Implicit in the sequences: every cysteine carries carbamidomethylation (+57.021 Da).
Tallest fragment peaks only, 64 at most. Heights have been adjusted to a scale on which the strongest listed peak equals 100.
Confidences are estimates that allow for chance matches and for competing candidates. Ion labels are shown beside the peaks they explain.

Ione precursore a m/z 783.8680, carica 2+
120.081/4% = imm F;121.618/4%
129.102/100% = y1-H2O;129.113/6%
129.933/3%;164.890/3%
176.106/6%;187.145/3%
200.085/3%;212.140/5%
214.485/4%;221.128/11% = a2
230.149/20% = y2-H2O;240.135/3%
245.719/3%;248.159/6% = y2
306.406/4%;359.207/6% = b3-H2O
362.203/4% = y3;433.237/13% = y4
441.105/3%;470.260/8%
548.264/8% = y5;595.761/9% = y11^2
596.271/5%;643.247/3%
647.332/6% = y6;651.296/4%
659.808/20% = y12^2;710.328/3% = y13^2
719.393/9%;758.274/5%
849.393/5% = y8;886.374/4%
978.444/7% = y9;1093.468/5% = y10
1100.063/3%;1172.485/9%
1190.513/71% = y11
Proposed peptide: FTKPDESDVDANTK (confidence 99%)
Molecular formula: C66H103N17O27; Monoisotopic mass: 1565.7209 Da; Bond coverage: 11 of 13; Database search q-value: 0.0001; Organism: Aspergillus brasiliensis; Precursor neutral mass: 1565.721 Da; Residues whose order the peaks leave open: S7-D8, T13-K14

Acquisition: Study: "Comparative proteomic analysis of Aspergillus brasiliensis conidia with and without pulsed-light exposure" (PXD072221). The sample analysed here came from Aspergillus brasiliensis CBS 101740. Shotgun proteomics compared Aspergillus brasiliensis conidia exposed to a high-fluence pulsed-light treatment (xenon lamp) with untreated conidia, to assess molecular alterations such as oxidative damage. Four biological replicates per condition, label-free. Conditions of this sample: strain: CBS 101740; material: conidia; treatment: pulsed light; dose: 1.24 J/cm2. Protease for the digest: trypsin. Mass spectrometer: Q Exactive HF.